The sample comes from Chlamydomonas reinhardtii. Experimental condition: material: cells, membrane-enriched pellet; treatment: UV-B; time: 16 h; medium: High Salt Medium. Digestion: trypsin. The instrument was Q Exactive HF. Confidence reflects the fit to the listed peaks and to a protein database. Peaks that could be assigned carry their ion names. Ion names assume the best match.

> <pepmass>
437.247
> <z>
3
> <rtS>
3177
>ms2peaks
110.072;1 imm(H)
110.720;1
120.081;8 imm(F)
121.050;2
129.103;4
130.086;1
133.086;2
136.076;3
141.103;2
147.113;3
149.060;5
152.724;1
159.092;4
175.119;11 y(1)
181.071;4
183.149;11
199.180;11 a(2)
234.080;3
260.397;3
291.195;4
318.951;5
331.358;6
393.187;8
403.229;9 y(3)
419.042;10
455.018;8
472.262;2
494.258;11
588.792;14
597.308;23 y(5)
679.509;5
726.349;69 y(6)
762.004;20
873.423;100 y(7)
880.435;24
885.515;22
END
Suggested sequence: LLPLFEGHLDR
Chance of being right: 98%
Formula: C61H96N16O16; Explained intensity: 55%; Bond coverage: 5 of 10; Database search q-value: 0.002; Protein match: TOG domain-containing protein (CHLRE_01g015600v5, A0A2K3E5R0); Residues: 1286-1296; Organism: Chlamydomonas reinhardtii; Neutral mass: 1308.719 Da